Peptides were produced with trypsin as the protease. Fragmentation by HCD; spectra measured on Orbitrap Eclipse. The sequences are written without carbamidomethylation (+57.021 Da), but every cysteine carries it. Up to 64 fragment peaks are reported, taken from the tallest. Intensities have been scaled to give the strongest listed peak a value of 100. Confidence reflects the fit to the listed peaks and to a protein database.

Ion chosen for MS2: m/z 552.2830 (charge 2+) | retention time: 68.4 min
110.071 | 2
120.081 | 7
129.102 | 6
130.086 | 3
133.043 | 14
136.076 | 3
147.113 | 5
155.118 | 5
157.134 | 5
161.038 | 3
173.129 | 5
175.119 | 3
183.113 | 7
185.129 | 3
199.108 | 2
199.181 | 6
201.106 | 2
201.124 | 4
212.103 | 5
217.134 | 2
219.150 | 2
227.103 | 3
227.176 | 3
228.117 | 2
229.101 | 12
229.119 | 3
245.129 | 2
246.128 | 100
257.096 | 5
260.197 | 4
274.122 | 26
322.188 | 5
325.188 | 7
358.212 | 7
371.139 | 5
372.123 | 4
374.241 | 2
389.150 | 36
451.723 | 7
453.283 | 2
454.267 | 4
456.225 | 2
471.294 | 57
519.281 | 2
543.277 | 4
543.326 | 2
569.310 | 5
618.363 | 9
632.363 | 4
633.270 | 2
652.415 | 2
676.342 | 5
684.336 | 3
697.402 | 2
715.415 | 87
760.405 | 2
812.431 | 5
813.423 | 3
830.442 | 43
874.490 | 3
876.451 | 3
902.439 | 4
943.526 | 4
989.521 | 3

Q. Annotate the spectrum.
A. 147.113 [y1 +K], 260.197 [y2 +L], 374.241 [y3 +N], 471.294 [y4 +P], 618.363 [y5 +F], 715.415 [y6 +P], 358.212 [y6++], 830.442 [y7 +D], 943.526 [y8 +L], 274.122 [b2 +CL], 389.150 [b3 +D], 633.270 [b5 +PF], 129.102 [y1-H2O], 130.086 [y1-NH3], 453.283 [y4-H2O], 454.267 [y4-NH3], 812.431 [y7-H2O], 813.423 [y7-NH3], 371.139 [b3-H2O], 133.043 [a1], 246.128 [a2], 543.277 [parent-H2O++], 201.124 [int LD-CO], 212.103 [int PN], 217.134 [int PF-CO], 229.119 [int LD], 245.129 [int PF], 325.188 [int PNL], 456.225 [int PFPN], 569.310 [int PFPNL], 120.081 [immonium F]

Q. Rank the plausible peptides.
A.
1) CLDPFPNLK 99%

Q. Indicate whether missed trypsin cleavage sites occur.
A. No missed sites.

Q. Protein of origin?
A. Glutathione S-transferase Mu 4 (H671_1g2857, A0A061IJC4), residues 432 to 440; the same sequence is also encoded elsewhere (other genes: 1).